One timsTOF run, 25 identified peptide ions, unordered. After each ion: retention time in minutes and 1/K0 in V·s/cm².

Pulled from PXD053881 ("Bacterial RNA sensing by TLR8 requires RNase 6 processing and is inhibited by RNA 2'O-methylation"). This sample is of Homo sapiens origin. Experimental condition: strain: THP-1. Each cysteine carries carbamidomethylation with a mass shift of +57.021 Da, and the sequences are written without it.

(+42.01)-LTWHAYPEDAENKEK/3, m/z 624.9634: 34.7 min, 1/K0 0.894
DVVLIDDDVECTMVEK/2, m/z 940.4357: 72.0 min, 1/K0 1.120
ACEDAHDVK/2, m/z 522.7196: 11.5 min, 1/K0 0.856
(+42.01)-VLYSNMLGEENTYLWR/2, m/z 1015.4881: 91.6 min, 1/K0 1.176
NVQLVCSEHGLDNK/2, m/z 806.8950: 24.3 min, 1/K0 1.071
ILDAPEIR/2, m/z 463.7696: 37.6 min, 1/K0 0.793
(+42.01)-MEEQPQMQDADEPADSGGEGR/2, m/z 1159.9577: 44.6 min, 1/K0 1.182
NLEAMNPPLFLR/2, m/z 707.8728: 75.7 min, 1/K0 0.977
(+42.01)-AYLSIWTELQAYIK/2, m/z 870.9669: 95.2 min, 1/K0 1.152
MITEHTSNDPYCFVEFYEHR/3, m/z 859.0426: 67.1 min, 1/K0 0.997
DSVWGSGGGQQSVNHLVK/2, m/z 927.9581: 41.1 min, 1/K0 1.109
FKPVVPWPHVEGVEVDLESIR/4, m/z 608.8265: 81.6 min, 1/K0 0.837
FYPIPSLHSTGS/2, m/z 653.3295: 61.0 min, 1/K0 0.912
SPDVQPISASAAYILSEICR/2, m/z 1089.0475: 89.5 min, 1/K0 1.218
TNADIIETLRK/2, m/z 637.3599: 36.1 min, 1/K0 0.945
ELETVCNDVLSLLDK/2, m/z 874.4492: 87.1 min, 1/K0 1.112
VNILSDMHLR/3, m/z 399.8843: 55.8 min, 1/K0 0.725
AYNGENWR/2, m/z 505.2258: 14.6 min, 1/K0 0.834
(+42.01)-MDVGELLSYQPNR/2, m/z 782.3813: 87.1 min, 1/K0 1.085
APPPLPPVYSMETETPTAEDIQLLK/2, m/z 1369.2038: 85.0 min, 1/K0 1.395
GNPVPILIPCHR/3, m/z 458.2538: 47.6 min, 1/K0 0.789
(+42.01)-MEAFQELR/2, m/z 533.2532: 76.4 min, 1/K0 0.870
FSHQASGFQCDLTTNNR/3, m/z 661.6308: 28.5 min, 1/K0 0.847
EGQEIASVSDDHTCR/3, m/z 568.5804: 13.5 min, 1/K0 0.869
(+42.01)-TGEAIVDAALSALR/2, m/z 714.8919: 91.1 min, 1/K0 1.059